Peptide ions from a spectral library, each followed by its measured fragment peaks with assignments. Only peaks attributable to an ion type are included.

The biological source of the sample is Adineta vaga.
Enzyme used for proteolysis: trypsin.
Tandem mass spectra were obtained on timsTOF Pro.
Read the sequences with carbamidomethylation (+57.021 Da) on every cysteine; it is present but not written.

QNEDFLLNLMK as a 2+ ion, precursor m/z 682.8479
226.085 10 b2-NH3
263.104 7 int DF
278.152 17 y2
355.126 12 b3-NH3
391.241 17 y3
469.167 8 b4-H2O
470.151 50 b4-NH3
488.260 11 y4-NH3
488.285 8 int FLLN
505.281 69 y4
601.340 6 y5-NH3
616.240 24 b5-H2O
617.227 29 b5-NH3
618.366 79 y5
673.844 100 precursor-H2O^2
729.323 10 b6-H2O
730.303 13 b6-NH3
731.450 79 y6
842.408 14 b7-H2O
860.411 7 b7
878.513 60 y7
956.446 15 b8-H2O
993.538 38 y8
1122.579 23 y9
1236.627 11 y10
Match probability: 0.99

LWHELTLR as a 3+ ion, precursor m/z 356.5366
215.141 3 int LT
288.203 5 y2
324.144 8 int WH
362.180 4 int HEL-H2O
372.223 12 y3-NH3
375.719 2 y6-H2O^2
380.194 4 int HEL
384.723 7 y6^2
389.249 18 y3
437.234 3 b3
447.242 3 b7^2
453.191 5 int WHE
469.250 15 y7-NH3^2
485.313 3 y4-NH3
502.334 28 y4
613.371 13 y5-H2O
614.352 6 y5-NH3
631.379 100 y5
750.424 3 y6-H2O
768.441 32 y6
Match probability: 0.99